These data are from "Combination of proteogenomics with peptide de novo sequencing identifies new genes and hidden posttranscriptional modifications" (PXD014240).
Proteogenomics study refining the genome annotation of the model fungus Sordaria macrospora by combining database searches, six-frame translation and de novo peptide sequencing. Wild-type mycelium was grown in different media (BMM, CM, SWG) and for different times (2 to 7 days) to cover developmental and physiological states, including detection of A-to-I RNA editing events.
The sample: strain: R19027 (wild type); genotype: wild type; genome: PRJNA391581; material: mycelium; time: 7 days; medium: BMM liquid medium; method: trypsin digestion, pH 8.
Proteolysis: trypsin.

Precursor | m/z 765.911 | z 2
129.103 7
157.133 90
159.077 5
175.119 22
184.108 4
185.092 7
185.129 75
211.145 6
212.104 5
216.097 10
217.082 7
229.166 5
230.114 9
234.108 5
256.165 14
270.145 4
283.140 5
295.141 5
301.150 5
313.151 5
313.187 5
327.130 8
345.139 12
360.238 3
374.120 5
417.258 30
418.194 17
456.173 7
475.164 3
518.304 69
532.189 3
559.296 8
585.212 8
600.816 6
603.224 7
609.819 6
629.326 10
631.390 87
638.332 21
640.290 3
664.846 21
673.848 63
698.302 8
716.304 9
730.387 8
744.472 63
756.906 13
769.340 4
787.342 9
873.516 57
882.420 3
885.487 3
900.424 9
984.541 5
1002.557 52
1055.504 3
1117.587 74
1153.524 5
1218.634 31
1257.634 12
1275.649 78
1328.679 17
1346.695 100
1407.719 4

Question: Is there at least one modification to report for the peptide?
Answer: Nope.

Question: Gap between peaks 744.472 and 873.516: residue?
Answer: The two peaks differ by 129.044; this matches glutamate (E), residue mass 129.043.

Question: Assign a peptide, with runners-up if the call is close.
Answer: AIAGTDEEIITGGKR [0.99]

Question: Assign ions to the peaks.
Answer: [(175.119, "y1"), (360.238, "y3"), (417.258, "y4"), (518.304, "y5"), (631.390, "y6"), (744.472, "y7"), (873.516, "y8"), (1002.557, "y9"), (1117.587, "y10"), (559.296, "y10^2"), (1218.634, "y11"), (609.819, "y11^2"), (1275.649, "y12"), (638.332, "y12^2"), (1346.695, "y13"), (673.848, "y13^2"), (730.387, "y14^2"), (185.129, "b2"), (256.165, "b3"), (313.187, "b4"), (787.342, "b8"), (900.424, "b9"), (984.541, "y9-H2O"), (600.816, "y11-H2O^2"), (1257.634, "y12-H2O"), (629.326, "y12-H2O^2"), (1328.679, "y13-H2O"), (664.846, "y13-H2O^2"), (640.290, "b7-H2O"), (769.340, "b8-H2O"), (882.420, "b9-H2O"), (157.133, "a2"), (756.906, "p-H2O^2"), (159.077, "GT internal"), (212.104, "AGT-H2O internal"), (216.097, "TGG internal"), (217.082, "TD internal"), (230.114, "AGT internal"), (345.139, "AGTD internal"), (374.120, "DEE internal"), (475.164, "TDEE internal")]

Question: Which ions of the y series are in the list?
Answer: y1, y3, y4, y5, y6, y7, y8, y9, y10, y11, y12, y13 and y14.

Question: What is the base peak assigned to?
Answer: That's y13 at m/z 1346.695, in other words the last 13 residues (AGTDEEIITGGKR), charge 1+.

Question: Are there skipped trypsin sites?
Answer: 1, on the C-terminal side of K14.

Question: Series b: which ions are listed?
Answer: b2, b3, b4, b8 and b9.